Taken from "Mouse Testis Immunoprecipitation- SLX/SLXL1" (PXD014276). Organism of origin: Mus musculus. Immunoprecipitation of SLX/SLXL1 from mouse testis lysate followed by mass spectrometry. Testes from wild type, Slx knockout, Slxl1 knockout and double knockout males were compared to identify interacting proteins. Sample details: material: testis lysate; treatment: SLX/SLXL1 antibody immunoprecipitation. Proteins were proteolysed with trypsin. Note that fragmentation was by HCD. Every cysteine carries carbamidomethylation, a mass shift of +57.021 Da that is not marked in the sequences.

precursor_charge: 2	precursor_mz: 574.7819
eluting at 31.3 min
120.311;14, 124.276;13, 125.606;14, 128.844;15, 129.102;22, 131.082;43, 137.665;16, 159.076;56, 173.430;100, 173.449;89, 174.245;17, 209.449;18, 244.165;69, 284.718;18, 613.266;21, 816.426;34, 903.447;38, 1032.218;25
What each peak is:
y2 +PK: 244.165
y8: 816.426
y9 +S: 903.447
b2 +SA: 159.076
y1-H2O: 129.102
a2: 131.082
Top candidate: SASSGSNSNIPK
Assignment confidence: strong, 90%
Chemical formula: C45H77N15O20
Theoretical neutral mass: 1147.5469 Da
Explained intensity: 42%
Bonds covered: 4 of 11
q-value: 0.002
Order not shown by the fragments: S1-A2, G5-I10, P11-K12